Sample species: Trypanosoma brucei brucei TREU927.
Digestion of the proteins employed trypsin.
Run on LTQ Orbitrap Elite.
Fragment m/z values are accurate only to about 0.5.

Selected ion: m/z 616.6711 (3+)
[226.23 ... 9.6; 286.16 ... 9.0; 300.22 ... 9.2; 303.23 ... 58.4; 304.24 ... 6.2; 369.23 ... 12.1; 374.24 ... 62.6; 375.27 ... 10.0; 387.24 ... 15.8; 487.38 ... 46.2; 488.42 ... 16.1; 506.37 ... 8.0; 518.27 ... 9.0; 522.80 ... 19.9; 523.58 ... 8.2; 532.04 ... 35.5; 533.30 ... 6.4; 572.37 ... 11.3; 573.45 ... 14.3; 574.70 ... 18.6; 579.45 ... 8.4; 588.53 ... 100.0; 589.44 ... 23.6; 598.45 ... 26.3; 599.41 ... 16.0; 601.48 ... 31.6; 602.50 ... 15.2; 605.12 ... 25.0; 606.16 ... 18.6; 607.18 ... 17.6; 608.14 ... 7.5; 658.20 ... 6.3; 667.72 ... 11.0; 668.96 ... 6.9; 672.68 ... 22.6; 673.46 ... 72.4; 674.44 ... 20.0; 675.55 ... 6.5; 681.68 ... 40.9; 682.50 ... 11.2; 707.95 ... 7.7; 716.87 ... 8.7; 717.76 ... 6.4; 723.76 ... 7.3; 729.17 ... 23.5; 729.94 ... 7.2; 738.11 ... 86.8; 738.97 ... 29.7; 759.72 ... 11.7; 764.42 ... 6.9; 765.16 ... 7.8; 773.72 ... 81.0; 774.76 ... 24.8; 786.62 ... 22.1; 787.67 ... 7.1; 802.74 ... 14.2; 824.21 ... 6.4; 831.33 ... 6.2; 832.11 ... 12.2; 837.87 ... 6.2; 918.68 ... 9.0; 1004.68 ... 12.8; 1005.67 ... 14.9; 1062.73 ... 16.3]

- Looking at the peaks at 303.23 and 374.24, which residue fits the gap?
  Measured gap 71.01 versus residue mass 71.04: a match to alanine (A).

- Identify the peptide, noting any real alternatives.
  IHTGPIPQSMLWLAGAR, very strong, 99%

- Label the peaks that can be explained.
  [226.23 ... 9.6 ?; 286.16 ... 9.0 ?; 300.22 ... 9.2 ?; 303.23 ... 58.4 y(3)+; 304.24 ... 6.2 ?; 369.23 ... 12.1 ?; 374.24 ... 62.6 y(4)+; 375.27 ... 10.0 y(4)+ 13C; 387.24 ... 15.8 ?; 487.38 ... 46.2 y(5)+; 488.42 ... 16.1 y(5)+ 13C; 506.37 ... 8.0 b(5)+; 518.27 ... 9.0 ?; 522.80 ... 19.9 b(10)-H2O++; 523.58 ... 8.2 ?; 532.04 ... 35.5 b(10)++; 533.30 ... 6.4 ?; 572.37 ... 11.3 ?; 573.45 ... 14.3 ?; 574.70 ... 18.6 ?; 579.45 ... 8.4 b(11)-H2O++ or y(16)+++; 588.53 ... 100.0 b(11)++; 589.44 ... 23.6 ?; 598.45 ... 26.3 ?; 599.41 ... 16.0 ?; 601.48 ... 31.6 b(6)-H2O+; 602.50 ... 15.2 b(6)-H2O+ 13C; 605.12 ... 25.0 ?; 606.16 ... 18.6 ?; 607.18 ... 17.6 ?; 608.14 ... 7.5 ?; 658.20 ... 6.3 ?; 667.72 ... 11.0 ?; 668.96 ... 6.9 ?; 672.68 ... 22.6 ?; 673.46 ... 72.4 y(6)+; 674.44 ... 20.0 y(6)+ 13C; 675.55 ... 6.5 ?; 681.68 ... 40.9 b(12)++; 682.50 ... 11.2 ?; 707.95 ... 7.7 ?; 716.87 ... 8.7 ?; 717.76 ... 6.4 ?; 723.76 ... 7.3 ?; 729.17 ... 23.5 b(13)-H2O++; 729.94 ... 7.2 ?; 738.11 ... 86.8 b(13)++; 738.97 ... 29.7 ?; 759.72 ... 11.7 ?; 764.42 ... 6.9 b(14)-H2O++; 765.16 ... 7.8 ?; 773.72 ... 81.0 b(14)++; 774.76 ... 24.8 ?; 786.62 ... 22.1 y(7)+; 787.67 ... 7.1 y(7)+ 13C; 802.74 ... 14.2 ?; 824.21 ... 6.4 ?; 831.33 ... 6.2 ?; 832.11 ... 12.2 ?; 837.87 ... 6.2 ?; 918.68 ... 9.0 ?; 1004.68 ... 12.8 y(9)+; 1005.67 ... 14.9 ?; 1062.73 ... 16.3 b(10)+]

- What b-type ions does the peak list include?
  b5, b10, b11, b12, b13 and b14.